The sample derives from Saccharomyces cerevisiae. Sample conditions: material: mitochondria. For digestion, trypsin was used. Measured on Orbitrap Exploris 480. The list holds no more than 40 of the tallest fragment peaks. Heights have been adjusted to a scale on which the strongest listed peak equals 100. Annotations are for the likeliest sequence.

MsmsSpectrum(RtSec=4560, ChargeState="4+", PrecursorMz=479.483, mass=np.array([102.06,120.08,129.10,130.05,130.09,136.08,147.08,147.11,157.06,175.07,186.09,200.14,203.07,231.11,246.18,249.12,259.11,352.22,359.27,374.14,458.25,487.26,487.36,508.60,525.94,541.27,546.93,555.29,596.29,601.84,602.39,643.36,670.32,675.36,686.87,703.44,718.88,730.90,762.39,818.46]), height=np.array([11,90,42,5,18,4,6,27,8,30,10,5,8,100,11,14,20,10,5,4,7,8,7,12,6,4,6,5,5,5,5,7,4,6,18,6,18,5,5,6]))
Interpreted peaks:
Imm-F: 120.08
y(1)-H2O: 129.10
int. SS: 175.07
y(1): 147.11
b(2)-H2O: 259.11
y(1)-NH3: 130.09
y(12)-CH4SO 2+: 686.87
y(12) 2+: 718.88
a(2): 249.12
y(13) 3+: 508.60
a(1): 102.06
y(2): 246.18
y(6) 2+: 352.22
int. DS: 203.07
int. SS-H2O: 157.06
y(4): 487.36
y(11)-CH4SO 2+: 643.36
y(14) 3+: 546.93
y(6): 703.44
y(7): 818.46
y(11) 2+: 675.36
int. SS-CO: 147.08
y(13) 2+: 762.39
y(3): 359.27
y(5): 602.39
y(10) 2+: 601.84
b(3)-H2O: 374.14
Likeliest peptide: EFDSSM[Oxidation]RLDDTDKLVK [99%]
Calculated monoisotopic mass: 1913.9041 Da
Bond coverage: 12 of 15
From protein: Mitochondrial 15S rRNA processing factor CCM1 (CCM1, P48237)
Protein's organism: Saccharomyces cerevisiae